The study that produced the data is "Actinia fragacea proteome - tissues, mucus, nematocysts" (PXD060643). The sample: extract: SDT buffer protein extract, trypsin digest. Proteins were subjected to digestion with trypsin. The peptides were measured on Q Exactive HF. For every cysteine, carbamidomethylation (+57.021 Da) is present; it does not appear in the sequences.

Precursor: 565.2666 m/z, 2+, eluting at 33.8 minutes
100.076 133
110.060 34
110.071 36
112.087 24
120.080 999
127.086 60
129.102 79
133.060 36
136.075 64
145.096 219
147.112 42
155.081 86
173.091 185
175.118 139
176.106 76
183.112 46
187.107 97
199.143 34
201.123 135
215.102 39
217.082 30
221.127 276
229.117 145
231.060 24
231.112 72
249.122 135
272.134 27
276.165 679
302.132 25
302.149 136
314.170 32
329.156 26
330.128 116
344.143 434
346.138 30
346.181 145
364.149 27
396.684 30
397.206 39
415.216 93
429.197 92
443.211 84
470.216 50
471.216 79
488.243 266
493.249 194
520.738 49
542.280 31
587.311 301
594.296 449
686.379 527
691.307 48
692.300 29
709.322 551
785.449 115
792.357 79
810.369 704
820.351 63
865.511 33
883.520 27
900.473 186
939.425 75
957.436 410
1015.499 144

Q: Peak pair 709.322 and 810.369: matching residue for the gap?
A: Gap: 101.047 | Match: threonine (T) | Residue mass: 101.048

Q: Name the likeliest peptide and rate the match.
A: {"ATFTDTFGNR": "confident, 99%"}

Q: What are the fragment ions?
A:
112.087	R-NH3 immonium
120.080	F immonium
145.096	a(2)
155.081	b(2)-H2O
173.091	b(2)
175.118	y(1)
217.082	int(TD)
221.127	int(TF-CO)
231.112	int(TF-H2O)
249.122	int(TF)
272.134	y(2)-NH3
302.149	b(3)-H2O
329.156	y(3)-NH3
346.138	int(FTD-H2O)
346.181	y(3)
364.149	int(FTD)
396.684	y(7)-H2O 2+
470.216	y(8)-H2O 2+
493.249	y(4)
520.738	y(9)-H2O 2+
594.296	y(5)
691.307	y(6)-H2O
692.300	y(6)-NH3
709.322	y(6)
792.357	y(7)-H2O
810.369	y(7)
939.425	y(8)-H2O
957.436	y(8)

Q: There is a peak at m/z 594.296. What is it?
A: The identity of the m/z 594.296 peak is y(5): the last 5 residues (TFGNR), charge 1+.

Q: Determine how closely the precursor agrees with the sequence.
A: Since the calculated m/z is 565.2673, the error works out to -1.2 ppm.